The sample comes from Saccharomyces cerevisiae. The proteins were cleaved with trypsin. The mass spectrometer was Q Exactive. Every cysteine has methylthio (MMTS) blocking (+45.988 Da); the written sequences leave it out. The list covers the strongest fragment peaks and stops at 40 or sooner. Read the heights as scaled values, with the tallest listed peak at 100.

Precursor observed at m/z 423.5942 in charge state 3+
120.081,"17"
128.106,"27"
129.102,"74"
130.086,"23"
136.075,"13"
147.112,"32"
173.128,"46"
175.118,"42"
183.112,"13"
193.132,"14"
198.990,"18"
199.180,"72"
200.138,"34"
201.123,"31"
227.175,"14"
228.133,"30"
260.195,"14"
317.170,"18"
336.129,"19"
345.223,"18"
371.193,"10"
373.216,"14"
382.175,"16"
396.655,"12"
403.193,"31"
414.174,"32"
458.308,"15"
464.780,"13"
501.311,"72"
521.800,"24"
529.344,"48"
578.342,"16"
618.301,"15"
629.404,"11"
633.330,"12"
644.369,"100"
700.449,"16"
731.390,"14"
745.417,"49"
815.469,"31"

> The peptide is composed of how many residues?
Residues: 11.

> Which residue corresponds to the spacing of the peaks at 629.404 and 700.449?
Peak-to-peak difference 71.045; matches alanine (A), residue mass 71.037.

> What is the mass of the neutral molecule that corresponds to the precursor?
The value is 1267.761 Da, the product of (m/z − 1.00728) and 3.

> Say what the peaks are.
147.112	y1
501.311	y4
629.404	y5
700.449	y6
815.469	y7
464.780	y8^2+
521.800	y9^2+
578.342	y10^2+
227.175	b2
129.102	y1-H2O
130.086	y1-NH3
199.180	a2

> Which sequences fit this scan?
LLNLDAKPTRK
Confidence: very high, 99%
Alternatives: -

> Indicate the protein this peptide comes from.
Eukaryotic translation initiation factor 3 subunit A (RPG1, P38249), residues 354 to 364.

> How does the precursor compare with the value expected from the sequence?
We calculate m/z 423.5943, so the error is -0.4 ppm.